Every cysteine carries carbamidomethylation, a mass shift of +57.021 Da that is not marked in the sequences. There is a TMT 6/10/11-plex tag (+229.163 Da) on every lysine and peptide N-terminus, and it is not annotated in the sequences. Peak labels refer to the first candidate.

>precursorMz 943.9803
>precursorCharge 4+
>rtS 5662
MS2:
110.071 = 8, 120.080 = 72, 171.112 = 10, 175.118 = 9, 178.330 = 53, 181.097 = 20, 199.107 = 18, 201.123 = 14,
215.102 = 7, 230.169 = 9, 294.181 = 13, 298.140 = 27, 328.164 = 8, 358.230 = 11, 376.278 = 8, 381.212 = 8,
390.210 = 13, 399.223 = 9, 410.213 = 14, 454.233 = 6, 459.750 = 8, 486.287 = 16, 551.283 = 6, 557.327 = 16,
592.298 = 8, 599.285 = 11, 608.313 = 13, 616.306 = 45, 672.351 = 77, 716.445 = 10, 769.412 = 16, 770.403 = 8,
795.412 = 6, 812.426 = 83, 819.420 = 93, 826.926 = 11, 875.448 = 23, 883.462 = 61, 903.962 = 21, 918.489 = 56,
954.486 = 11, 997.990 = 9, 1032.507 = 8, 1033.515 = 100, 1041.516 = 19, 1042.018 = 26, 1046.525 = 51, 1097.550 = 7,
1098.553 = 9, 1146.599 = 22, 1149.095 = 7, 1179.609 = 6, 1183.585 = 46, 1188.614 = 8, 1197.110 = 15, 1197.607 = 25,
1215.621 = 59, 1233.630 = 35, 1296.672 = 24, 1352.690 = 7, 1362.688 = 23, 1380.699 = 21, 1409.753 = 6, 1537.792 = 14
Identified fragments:
110.07	imm H
120.08	imm F
171.11	int PT-CO
175.12	y1
181.10	int PT-H2O
199.11	int PT
201.12	int LS
215.10	int VD
230.17	intact tag
294.18	int PVP
358.23	b1
390.21	y3
399.22	int PTIS
454.23	int PN(deam)GAI
486.29	b2
557.33	b3
592.30	y10²⁺
616.31	y5
672.35	b4
769.41	y14²⁺
812.43	y7
819.42	b5
826.93	y15²⁺
875.45	y16²⁺
883.46	y8
903.96	y17²⁺
918.49	b6
954.49	y18²⁺
997.99	y19²⁺
1032.51	y20-H2O²⁺
1033.52	b7
1041.52	y20²⁺
1042.02	y20²⁺ M+1
1046.53	y9
1146.60	b8
1183.59	y10
1197.11	y23²⁺
1197.61	y23²⁺ M+1
1215.62	b9-H2O
1233.63	b9
1296.67	y11
1362.69	b10-H2O
1380.70	b10
1409.75	y12
Putative peptide: QQADFVDLSFPTISSTGPN(deam)GAIIHYAPVPETNR - 0.99
PTMs: deamidation on N19; Formula: C166[13C]4H259N42[15N]O54; Precursor error: -0.7 ppm; Bonds covered: 26 of 32; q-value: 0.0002; Protein: Xaa-Pro aminopeptidase 1 (XPNPEP1, Q9NQW7); Residues: 372-404; Residues the ladder does not order: P11-I13, G20-A21, P27-V28, P29-E30, T31-N32

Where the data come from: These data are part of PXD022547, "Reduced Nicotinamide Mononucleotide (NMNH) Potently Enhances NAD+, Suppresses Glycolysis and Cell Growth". The sample was sourced from Homo sapiens. Experimental condition: material: cultured cells. Protein cleavage by trypsin. The measurements used Orbitrap Fusion Lumos as the mass spectrometer and HCD for fragmentation.